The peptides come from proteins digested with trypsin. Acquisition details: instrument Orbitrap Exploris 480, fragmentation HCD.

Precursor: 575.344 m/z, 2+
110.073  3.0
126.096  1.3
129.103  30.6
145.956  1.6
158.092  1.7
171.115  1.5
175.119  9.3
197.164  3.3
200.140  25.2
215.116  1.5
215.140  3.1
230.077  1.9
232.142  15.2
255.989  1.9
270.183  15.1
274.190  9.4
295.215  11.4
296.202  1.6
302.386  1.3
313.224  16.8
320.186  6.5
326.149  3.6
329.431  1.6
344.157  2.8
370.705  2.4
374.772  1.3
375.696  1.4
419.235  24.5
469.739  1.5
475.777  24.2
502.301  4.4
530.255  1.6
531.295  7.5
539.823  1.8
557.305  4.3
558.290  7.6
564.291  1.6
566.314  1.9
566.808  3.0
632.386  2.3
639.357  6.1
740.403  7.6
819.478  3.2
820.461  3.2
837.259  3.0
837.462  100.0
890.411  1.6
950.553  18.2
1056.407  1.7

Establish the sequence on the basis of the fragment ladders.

Since the precursor at m/z 575.344 has charge 2+, its neutral mass is 1148.673 Da.

y series, C-terminal residue first, counted from water plus a proton (19.018):
y1 175.119: +156.101 = R
y2 274.190: +99.071 = V
y4 502.301: +228.111 = tentatively D + L/I, or E + V, or M + P, order unknown
y5 639.357: +137.056 = H
y6 740.403: +101.046 = T
y7 837.462: +97.059 = P
y8 950.553: +113.091 = L/I
From the final y ion to the full peptide (MH+): 199.13 = tentatively A + K, order unknown

b ladder from the N-terminus, baseline proton = 1.007:
b2 200.140: +199.133 = tentatively A + K, order unknown
b3 313.224: +113.084 = L/I

These steps get as far as (199.133 Da)LPTH(228.111 Da)VR, leaving the gaps open. Read L as L or I.

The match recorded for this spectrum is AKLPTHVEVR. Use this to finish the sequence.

AK weighs 199.132, for the gap of 199.133.
VE weighs 228.111, for the gap of 228.111.
Whole peptide: calculated 1148.667 Da, measured 1148.673.

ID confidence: secure
Ions assigned: {"imm. H": 110.073, "y1-NH3": 158.092, "y1": 175.119, "b2": 200.140, "y2": 274.190, "b3-H2O": 295.215, "b3-NH3": 296.202, "b3": 313.224, "y5++": 320.186, "y6++": 370.705, "y7++": 419.235, "y8++": 475.777, "y4": 502.301, "y9++": 539.823, "y5": 639.357, "y6": 740.403, "y7": 837.462, "y8": 950.553}